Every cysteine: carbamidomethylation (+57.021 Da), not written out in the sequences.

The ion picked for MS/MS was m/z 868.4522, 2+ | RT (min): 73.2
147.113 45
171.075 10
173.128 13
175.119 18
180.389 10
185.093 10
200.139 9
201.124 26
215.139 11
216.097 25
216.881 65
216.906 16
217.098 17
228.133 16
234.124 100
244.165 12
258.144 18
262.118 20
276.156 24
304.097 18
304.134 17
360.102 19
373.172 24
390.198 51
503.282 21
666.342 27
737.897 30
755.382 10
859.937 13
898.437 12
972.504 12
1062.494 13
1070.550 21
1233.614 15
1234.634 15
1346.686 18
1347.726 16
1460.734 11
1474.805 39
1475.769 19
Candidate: NFPDLDRIVYINEK - 90%
Molecular formula: C79H122N20O24
Theoretical neutral mass: 1734.8941 Da
Share of listed intensity explained: 57%
Cleavages seen: 6 of 13
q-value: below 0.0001
Protein match: Carboxypeptidase E (CPE, P04836)
Position in protein: 189-202
Observed mass: 1734.890 Da
Order taken from the database: N1-F2, P3-V9
Assigned peaks: 147.113 y1, 200.139 int. IN-CO, 228.133 int. IN, 234.124 a2, 258.144 y2-H2O, 262.118 b2, 276.156 y2, 373.172 y3-NH3, 390.198 y3, 503.282 y4, 666.342 y5, 737.897 y12^2, 859.937 prec-NH3^2, 1070.550 b9, 1233.614 b10, 1346.686 b11, 1460.734 b12, 1474.805 y12

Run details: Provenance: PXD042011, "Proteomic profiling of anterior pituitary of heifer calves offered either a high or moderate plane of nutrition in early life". Species sampled: Bos taurus. Sample details: material: anterior pituitary; time: 21 weeks of age. The protease used was trypsin. For these measurements the instrument was Q Exactive HF and fragmentation was done by HCD.